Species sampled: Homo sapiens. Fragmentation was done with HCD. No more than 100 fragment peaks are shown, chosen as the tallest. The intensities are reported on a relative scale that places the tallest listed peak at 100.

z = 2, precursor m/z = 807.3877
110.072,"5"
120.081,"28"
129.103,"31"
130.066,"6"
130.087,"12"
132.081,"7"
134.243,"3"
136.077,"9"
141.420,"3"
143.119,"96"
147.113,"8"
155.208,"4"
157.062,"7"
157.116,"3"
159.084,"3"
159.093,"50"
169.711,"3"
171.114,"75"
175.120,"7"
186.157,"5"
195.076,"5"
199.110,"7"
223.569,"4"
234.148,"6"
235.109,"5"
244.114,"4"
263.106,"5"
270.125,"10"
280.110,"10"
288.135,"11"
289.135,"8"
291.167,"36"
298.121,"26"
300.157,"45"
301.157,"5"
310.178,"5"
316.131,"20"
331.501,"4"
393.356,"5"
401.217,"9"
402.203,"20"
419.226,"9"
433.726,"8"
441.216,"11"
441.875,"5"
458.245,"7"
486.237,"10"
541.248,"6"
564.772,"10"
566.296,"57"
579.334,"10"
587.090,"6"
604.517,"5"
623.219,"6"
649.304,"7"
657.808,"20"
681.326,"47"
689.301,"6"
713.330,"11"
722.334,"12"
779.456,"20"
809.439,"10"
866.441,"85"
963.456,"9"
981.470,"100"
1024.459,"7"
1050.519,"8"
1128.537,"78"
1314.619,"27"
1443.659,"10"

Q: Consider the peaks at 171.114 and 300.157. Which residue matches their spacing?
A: Between the peaks lies a gap of 129.043, matching glutamate (E), for which the residue mass is 129.043.

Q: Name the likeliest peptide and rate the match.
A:
1. AVEWFDGKDFQGSK 0.99

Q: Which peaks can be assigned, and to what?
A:
mz,ion
147.113,y1 +K
234.148,y2 +S
291.167,y3 +G
419.226,y4 +Q
566.296,y5 +F
681.326,y6 +D
866.441,y8 +GK
433.726,y8 2+
981.470,y9 +D
1128.537,y10 +F
564.772,y10 2+
1314.619,y11 +W
657.808,y11 2+
1443.659,y12 +E
722.334,y12 2+
171.114,b2 +AV
300.157,b3 +E
486.237,b4 +W
129.103,y1-H2O
130.087,y1-NH3
401.217,y4-H2O
402.203,y4-NH3
963.456,y9-H2O
649.304,y11-NH3 2+
713.330,y12-H2O 2+
143.119,a2
458.245,a4
235.109,int. FD-CO
263.106,int. FD
288.135,int. EW-CO
298.121,int. EW-H2O
316.131,int. EW
120.081,imm F
159.093,imm W

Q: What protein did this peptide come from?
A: RNA-binding protein EWS (EWSR1, Q01844), residues 426 to 439.

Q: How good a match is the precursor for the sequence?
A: Referenced to the computed m/z of 807.3834, the error is +5.4 ppm.

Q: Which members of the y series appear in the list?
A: y1, y2, y3, y4, y5, y6, y8, y9, y10, y11 and y12.